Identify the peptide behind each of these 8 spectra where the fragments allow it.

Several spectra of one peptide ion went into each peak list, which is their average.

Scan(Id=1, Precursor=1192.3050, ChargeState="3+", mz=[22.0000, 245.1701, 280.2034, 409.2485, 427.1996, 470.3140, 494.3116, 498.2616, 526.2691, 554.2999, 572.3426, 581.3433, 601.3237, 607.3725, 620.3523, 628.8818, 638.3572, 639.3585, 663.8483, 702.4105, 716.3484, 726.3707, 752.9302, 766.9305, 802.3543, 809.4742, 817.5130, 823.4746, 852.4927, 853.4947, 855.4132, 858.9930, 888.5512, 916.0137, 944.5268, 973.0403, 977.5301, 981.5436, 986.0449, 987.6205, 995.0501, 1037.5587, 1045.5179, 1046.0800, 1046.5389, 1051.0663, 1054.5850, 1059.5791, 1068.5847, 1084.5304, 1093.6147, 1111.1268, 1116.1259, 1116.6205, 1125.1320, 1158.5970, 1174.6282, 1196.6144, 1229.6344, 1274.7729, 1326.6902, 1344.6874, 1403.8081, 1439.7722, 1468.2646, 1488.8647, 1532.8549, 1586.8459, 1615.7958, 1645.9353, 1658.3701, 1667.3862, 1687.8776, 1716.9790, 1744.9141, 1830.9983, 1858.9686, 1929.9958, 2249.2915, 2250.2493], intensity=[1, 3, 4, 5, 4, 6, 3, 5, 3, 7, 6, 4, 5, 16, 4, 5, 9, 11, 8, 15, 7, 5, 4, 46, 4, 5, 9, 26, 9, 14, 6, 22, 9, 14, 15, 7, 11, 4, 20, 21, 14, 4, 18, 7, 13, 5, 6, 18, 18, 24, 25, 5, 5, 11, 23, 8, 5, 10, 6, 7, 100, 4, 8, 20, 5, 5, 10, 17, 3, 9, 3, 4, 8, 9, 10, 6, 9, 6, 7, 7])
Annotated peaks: 601.32 y5, 716.35 y6 +D, 1045.52 y9 +SEI, 1158.60 y10 +I, 1229.63 y11 +A, 1326.69 y12 +P, 663.85 y12++, 1439.77 y13 +L, 1586.85 y14 +F, 1744.91 y16 +GT, 1858.97 y17 +N, 1930.00 y18 +A, 470.31 b4, 607.37 b5 +H, 817.51 b7 +PL, 888.55 b8 +A, 987.62 b9 +V, 494.31 b9++, 581.34 b11++ +SS, 1274.77 b12 +L, 1403.81 b13 +E, 702.41 b13++, 1532.85 b14 +E, 766.93 b14++, 1645.94 b15 +L, 823.47 b15++, 1716.98 b16 +A, 858.99 b16++, 916.01 b17++ +N, 944.53 b18++ +G, 995.05 b19++ +T, 1068.58 b20++ +F, 1125.13 b21++ +L, 572.34 b11-H2O++, 628.88 b12-H2O++, 986.04 b19-H2O++, 1059.58 b20-H2O++, 1116.13 b21-H2O++, 1116.62 b21-NH3++, 498.26 int PAISE, 1046.54 y9 isotope
Proposed peptide: SLLRHPLAVSSLEELANGTFLPAISEIDELDPK
Reliability: 99%

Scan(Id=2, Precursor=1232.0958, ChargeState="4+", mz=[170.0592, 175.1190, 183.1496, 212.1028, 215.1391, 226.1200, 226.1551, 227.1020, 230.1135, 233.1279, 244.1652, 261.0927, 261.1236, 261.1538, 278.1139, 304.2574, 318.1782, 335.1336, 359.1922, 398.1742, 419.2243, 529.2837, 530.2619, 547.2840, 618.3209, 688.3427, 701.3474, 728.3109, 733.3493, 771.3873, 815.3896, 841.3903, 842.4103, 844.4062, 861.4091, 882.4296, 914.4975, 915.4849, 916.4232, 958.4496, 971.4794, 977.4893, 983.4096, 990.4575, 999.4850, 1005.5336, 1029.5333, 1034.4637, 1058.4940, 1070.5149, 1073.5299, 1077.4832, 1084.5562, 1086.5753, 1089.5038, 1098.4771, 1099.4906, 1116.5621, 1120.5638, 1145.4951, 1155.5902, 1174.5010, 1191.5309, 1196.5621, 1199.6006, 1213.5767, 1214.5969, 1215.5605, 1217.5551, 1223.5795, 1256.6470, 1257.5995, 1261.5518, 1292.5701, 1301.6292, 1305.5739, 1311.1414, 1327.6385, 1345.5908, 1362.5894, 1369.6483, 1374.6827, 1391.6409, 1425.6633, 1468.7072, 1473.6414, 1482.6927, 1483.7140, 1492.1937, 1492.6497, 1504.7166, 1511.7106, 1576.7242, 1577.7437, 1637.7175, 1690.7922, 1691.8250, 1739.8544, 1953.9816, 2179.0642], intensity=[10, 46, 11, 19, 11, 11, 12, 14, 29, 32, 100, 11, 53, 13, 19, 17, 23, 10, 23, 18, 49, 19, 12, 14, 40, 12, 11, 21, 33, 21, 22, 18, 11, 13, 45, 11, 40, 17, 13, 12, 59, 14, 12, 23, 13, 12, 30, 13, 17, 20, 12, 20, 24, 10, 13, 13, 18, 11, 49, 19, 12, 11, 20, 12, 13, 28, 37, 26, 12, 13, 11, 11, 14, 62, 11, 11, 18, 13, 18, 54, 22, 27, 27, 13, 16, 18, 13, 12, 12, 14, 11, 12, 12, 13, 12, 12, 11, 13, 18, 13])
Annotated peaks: 244.17 y2 +PK, 359.19 y3 +D, 529.28 y5 +AV, 701.35 y7 +GD, 815.39 y8 +N, 971.48 y10 +GV, 1084.56 y11 +I, 1155.59 y12 +A, 1256.65 y13 +T, 1327.64 y14 +A, 842.41 y17++ +IWG, 1374.68 y26++, 1005.53 b9, 1120.56 b10 +D, 1576.72 b14, 1690.79 b15 +N, 958.45 b17++ +KP, 688.34 b18+++ +F, 1089.50 b19++ +D, 1391.64 b24++, 1257.60 b33+++, 226.16 y2-H2O, 915.48 y18-NH3++, 1199.60 b11-H2O, 1301.63 b23-NH3++, 1482.69 b26-H2O++, 212.10 int GAT-H2O, 230.11 int GAT, 1577.74 b14 isotope
Proposed peptide: SKLTNFSNLDPDMLNKPFDPNN(deam)DYSIPYIWGATAIGVNGDAVDPK
Reliability: 35%
Alternative assignments: SKLTNFSNLDPDMLNKPFDPN(deam)NDYSIPYIWGATAIGVNGDAVDPK (prob. 35%); SKLTNFSNLDPDMLN(deam)KPFDPNNDYSIPYIWGATAIGVNGDAVDPK (prob. 15%)
Protein match: Spermidine/putrescine-binding periplasmic protein (potD, P0AFK9)

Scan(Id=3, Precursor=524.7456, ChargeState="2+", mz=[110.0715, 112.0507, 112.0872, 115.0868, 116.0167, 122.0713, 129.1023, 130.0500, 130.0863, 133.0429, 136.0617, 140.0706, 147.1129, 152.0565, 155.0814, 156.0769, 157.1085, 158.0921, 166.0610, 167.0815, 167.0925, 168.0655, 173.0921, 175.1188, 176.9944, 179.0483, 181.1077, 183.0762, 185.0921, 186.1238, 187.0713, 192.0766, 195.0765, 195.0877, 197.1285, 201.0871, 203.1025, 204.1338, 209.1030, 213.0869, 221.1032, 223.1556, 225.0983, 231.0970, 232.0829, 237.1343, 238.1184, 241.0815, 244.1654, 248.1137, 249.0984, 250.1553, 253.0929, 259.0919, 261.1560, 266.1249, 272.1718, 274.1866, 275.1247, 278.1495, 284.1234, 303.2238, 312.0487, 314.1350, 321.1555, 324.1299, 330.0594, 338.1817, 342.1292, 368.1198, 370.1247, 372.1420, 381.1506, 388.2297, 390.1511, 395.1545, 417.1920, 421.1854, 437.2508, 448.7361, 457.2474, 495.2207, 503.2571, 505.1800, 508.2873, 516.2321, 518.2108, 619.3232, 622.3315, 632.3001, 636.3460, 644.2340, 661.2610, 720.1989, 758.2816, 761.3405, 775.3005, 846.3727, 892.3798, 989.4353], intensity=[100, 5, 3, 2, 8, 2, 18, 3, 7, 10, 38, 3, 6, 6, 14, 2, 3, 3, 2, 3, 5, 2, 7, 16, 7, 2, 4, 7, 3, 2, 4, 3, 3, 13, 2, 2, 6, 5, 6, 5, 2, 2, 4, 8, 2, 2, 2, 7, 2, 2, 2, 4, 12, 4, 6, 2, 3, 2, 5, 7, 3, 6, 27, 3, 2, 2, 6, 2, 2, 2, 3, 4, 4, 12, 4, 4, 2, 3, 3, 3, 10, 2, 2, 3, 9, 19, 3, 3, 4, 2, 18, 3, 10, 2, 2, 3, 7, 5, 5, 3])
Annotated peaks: 175.12 y1 +R, 274.19 y2 +V, 388.23 y3 +N, 503.26 y4 +D, 632.30 y5 +E, 761.34 y6 +E, 892.38 y7 +M, 417.19 b3 +RME, 661.26 b5 +ED, 775.30 b6 +N, 157.11 y1-H2O, 158.09 y1-NH3, 644.23 b5-NH3, 758.28 b6-NH3, 516.23 parent-NH3++, 112.09 imm. R-NH3
Proposed peptide: RMEEDNVR
Reliability: 90%
Protein match: Lipoate-protein ligase A (lplA, P32099)

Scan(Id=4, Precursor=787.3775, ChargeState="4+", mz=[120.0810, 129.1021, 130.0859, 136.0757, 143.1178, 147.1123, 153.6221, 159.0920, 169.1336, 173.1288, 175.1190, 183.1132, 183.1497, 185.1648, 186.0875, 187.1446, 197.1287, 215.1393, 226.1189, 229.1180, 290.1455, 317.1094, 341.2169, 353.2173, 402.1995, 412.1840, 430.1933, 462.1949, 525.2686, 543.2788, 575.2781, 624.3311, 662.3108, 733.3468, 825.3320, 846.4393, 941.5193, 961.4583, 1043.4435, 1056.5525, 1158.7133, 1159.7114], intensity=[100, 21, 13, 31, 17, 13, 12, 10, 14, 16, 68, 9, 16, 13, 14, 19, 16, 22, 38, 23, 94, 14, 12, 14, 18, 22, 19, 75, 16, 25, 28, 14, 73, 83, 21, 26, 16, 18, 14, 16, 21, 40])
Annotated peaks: 175.12 y1 +R, 290.15 y2 +D, 462.19 y4 +GD, 575.28 y5 +L, 662.31 y6 +S, 733.35 y7 +A, 846.44 y8 +I, 961.46 y9 +D, 317.11 b4, 430.19 b5 +L, 543.28 b6 +L, 1056.55 b11, 412.18 b5-H2O, 525.27 b6-H2O, 624.33 b7-H2O, 402.20 a5, 186.09 int NA, 187.14 int TL-CO, 197.13 int TL-H2O, 215.14 int TL, 229.12 int DI, 341.22 int GGLL, 120.08 imm. F
Proposed peptide: SDGGLLVTLAEMAFAGHC(cam)GINADIASLGDDR
Reliability: 90%

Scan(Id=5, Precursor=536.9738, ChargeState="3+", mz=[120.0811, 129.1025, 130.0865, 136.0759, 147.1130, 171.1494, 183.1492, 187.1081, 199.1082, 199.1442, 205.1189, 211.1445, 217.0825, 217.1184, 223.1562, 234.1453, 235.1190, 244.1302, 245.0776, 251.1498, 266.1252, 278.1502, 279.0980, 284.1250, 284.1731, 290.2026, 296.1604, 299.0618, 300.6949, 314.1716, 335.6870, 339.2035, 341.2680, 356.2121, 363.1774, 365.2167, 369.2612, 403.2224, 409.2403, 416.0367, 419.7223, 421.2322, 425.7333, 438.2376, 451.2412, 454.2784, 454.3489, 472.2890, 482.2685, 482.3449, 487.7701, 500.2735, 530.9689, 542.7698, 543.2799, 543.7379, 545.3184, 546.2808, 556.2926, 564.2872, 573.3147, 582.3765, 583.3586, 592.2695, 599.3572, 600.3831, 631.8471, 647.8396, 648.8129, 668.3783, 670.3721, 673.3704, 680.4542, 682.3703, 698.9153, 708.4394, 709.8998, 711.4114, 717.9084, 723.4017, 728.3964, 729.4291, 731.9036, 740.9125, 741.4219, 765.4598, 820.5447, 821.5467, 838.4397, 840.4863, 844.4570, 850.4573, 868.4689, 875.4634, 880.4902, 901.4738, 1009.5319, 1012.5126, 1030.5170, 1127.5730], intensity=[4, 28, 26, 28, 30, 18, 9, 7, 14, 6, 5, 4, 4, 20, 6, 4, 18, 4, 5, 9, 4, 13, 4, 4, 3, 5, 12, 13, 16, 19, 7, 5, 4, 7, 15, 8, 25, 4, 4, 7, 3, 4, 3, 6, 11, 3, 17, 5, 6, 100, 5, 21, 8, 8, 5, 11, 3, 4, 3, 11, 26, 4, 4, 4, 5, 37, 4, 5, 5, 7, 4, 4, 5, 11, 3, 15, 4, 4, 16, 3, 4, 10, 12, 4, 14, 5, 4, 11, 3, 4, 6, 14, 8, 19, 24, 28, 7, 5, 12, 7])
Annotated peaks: 147.11 y1 +K, 600.38 y5, 300.69 y5++, 729.43 y6 +E, 365.22 y6++, 844.46 y7 +D, 901.47 y8 +G, 451.24 y8++, 1030.52 y9 +E, 1127.57 y10 +P, 564.29 y10++, 369.26 b3 +RIV, 482.34 b4 +L, 290.20 b5++ +P, 708.44 b6 +E, 765.46 b7 +G, 880.49 b8 +D, 1009.53 b9 +E, 631.85 b11++ +PR, 682.37 b12++ +T, 731.90 b13++ +V, 129.10 y1-H2O, 130.09 y1-NH3, 582.38 y5-H2O, 583.36 y5-NH3, 711.41 y6-H2O, 356.21 y6-H2O++, 1012.51 y9-H2O, 717.91 y13-H2O++, 673.37 b12-H2O++, 341.27 a3, 454.35 a4, 680.45 a6, 530.97 parent-H2O+++, 183.15 int LP-CO, 211.14 int LP, 217.08 int DE-CO, 245.08 int DE, 284.13 int PEG, 454.28 int PRTV
Proposed peptide: RIVLPEGDEPRTVK
Reliability: 99%
Protein match: Phosphate acetyltransferase (pta, P0A9M8)

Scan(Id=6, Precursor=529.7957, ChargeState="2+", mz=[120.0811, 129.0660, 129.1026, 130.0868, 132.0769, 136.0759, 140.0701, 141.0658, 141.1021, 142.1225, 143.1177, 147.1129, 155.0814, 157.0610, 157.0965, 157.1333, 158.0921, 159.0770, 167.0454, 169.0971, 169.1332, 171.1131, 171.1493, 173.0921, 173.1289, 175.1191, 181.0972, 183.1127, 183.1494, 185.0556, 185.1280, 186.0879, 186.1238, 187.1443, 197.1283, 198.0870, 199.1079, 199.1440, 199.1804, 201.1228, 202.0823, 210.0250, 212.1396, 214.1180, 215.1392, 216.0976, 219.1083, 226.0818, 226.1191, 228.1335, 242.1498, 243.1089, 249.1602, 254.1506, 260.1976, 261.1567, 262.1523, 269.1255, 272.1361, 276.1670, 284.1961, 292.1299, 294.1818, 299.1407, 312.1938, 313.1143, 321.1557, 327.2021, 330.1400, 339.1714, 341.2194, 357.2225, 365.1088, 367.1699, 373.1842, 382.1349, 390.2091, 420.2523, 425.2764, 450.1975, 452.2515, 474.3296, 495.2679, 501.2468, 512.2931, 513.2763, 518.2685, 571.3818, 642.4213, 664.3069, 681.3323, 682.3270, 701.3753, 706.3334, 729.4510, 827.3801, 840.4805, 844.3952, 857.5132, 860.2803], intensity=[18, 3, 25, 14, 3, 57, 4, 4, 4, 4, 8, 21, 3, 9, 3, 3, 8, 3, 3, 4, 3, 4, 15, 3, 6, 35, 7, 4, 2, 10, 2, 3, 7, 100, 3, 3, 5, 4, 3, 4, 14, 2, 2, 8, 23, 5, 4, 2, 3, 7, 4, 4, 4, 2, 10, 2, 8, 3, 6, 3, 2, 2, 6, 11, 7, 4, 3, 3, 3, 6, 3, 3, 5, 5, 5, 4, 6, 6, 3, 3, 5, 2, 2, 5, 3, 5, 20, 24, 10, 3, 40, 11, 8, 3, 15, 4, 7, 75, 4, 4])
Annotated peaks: 147.11 y1 +K, 260.20 y2 +I, 474.33 y4 +TI, 571.38 y5 +P, 642.42 y6 +A, 729.45 y7 +S, 857.51 y8 +Q, 202.08 b2 +SN, 330.14 b3 +Q, 129.10 y1-H2O, 130.09 y1-NH3, 840.48 y8-NH3, 420.25 y8-H2O++, 185.06 b2-NH3, 313.11 b3-NH3
Proposed peptide: SNQSAPTIIK
Reliability: 99%

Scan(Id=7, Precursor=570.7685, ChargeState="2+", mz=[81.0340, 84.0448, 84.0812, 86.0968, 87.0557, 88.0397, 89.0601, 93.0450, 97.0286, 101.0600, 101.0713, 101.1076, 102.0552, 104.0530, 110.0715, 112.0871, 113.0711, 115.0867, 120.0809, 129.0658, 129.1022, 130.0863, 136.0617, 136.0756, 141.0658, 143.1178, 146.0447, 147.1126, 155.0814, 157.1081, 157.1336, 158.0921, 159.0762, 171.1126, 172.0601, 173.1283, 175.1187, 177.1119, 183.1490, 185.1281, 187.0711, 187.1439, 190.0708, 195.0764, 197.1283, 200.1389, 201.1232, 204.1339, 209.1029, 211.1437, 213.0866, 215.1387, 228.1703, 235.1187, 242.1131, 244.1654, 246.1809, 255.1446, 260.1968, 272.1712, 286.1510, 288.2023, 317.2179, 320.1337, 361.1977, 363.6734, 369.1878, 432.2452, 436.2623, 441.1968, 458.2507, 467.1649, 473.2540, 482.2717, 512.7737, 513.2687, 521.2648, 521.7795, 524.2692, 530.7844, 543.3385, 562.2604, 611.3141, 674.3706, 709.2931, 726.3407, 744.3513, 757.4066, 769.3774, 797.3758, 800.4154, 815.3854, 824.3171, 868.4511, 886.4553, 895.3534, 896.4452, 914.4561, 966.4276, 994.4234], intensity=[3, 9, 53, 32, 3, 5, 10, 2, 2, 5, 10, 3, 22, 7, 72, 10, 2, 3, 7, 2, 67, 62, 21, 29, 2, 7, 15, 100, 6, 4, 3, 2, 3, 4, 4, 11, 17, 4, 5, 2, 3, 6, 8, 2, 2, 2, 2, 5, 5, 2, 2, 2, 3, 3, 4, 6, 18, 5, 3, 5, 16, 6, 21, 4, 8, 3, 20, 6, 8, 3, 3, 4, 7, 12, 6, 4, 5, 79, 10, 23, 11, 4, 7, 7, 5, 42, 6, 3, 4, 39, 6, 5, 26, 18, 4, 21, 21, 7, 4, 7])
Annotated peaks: 147.11 y1 +K, 246.18 y2 +V, 317.22 y3 +A, 432.25 y4 +D, 674.37 y6 +LE, 286.15 b2 +RE, 467.16 b3 +T(ph), 709.29 b5 +LE, 824.32 b6 +D, 895.35 b7 +A, 994.42 b8 +V, 129.10 y1-H2O, 130.09 y1-NH3, 228.17 y2-H2O, 757.41 y7-H3PO4, 886.46 y8-H3PO4, 369.19 b3-H3PO4, 482.27 b4-H3PO4, 611.31 b5-H3PO4, 726.34 b6-H3PO4, 363.67 b6-H3PO4++, 797.38 b7-H3PO4, 896.45 b8-H3PO4, 966.43 a8, 521.78 parent-H3PO4++, 562.26 parent-NH3++, 143.12 int AV-CO, 159.08 int DA-CO, 171.11 int AV, 187.07 int DA, 84.04 imm. E-H2O, 84.08 imm. K-NH3, 86.10 imm. L/I, 88.04 imm. D, 101.11 imm. K, 102.06 imm. E, 112.09 imm. R-NH3
Proposed peptide: RET(ph)LEDAVK
Reliability: 99%
Protein match: Autonomous glycyl radical cofactor (grcA, P68066)

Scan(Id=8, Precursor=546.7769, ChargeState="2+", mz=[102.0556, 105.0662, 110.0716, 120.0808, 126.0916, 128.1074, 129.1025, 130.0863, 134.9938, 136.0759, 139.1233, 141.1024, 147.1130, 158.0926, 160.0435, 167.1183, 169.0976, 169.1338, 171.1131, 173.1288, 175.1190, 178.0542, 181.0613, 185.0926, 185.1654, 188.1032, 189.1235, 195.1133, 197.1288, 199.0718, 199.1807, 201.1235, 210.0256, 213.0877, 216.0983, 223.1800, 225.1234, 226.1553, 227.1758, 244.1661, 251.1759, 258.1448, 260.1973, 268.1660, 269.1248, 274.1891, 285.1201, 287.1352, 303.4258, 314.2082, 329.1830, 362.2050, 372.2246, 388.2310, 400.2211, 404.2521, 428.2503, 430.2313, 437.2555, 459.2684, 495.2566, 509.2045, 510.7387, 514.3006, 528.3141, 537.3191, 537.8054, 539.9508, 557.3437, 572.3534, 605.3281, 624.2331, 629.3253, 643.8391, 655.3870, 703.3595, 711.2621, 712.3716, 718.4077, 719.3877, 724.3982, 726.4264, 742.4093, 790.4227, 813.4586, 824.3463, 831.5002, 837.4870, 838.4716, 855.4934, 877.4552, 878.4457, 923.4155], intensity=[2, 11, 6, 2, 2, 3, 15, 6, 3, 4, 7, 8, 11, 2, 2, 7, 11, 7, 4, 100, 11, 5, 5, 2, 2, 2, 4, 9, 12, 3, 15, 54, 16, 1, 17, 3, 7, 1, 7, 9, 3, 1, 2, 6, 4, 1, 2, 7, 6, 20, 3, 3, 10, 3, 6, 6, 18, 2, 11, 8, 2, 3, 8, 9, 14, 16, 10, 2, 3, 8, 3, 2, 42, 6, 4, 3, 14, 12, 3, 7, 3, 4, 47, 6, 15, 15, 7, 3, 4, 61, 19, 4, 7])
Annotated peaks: 175.12 y1 +R, 274.19 y2 +V, 388.23 y3 +N, 459.27 y4 +A, 572.35 y5 +L, 719.39 y6 +M(ox), 790.42 y7 +A, 877.46 y8 +S, 216.10 b2 +SQ, 158.09 y1-NH3, 655.39 y6-CH4SO, 726.43 y7-CH4SO, 813.46 y8-CH4SO, 430.23 y8-H2O++, 199.07 b2-NH3, 285.12 b3-H2O, 188.10 a2, 878.45 y8 isotope
Proposed peptide: SQSAM(ox)LANVR
Reliability: 90%

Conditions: Biological source: Escherichia coli. Spectra were acquired by HCD fragmentation.